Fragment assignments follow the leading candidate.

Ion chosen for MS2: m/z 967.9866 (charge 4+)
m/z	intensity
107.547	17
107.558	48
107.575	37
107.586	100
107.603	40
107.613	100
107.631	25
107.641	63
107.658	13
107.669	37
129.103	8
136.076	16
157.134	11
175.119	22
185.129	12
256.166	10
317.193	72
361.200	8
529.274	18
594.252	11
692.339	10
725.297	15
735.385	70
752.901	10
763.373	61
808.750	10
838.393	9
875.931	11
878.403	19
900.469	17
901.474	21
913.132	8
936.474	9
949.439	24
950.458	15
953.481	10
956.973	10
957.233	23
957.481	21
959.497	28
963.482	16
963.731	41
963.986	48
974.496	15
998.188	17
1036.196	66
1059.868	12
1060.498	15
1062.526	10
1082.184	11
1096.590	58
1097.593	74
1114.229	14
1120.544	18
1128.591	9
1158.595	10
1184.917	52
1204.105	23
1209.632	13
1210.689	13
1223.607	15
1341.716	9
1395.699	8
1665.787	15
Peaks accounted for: imm. Y at 136.076 | a2 at 157.134 | y1 at 175.119 | b2 at 185.129 | b3 at 256.166 | y3 at 317.193 | y5 at 529.274 | y6 at 692.339 | b19^3+ at 735.385 | y7 at 763.373 | b21^3+ at 808.750 | y8 at 878.403 | b26^3+ at 936.474 | y9 at 949.439 | precursor-18^4+ at 963.482 | precursor-17^4+ at 963.731 | precursor-17^4+ isotope at 963.986 | b29^3+ at 1036.196 | b30^3+ at 1059.868 | y10 at 1062.526 | y30^3+ at 1082.184 | b31^3+ at 1114.229 | b33^3+ at 1184.917 | b21-17^2+ at 1204.105 | b26-17^2+ at 1395.699 | y17 at 1665.787
Possible peptides:
1) ALAVRNPYQAMAVYDRLRDGYPGSAALADAYPDAAR (0.90)
PTMs: none
Molecular formula: C170H262N50O52S
Precursor error: +1.5 ppm
Backbone bonds with an ion: 13 of 35
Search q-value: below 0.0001
Species: Akkermansia muciniphila
Residues the ladder does not order: A1-L2, V4-N6, P7-D19, G20-Y21, P22-A26, P32-D33

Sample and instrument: The specimen is from Akkermansia muciniphila ATCC BAA-835. Sample details: strain: MucT (ATCC BAA-835); material: cells; medium: basal medium; treatment: vehicle control; time: 12 h. Proteins were cut into peptides with trypsin. Which instrument and fragmentation? Orbitrap Exploris 480 and HCD.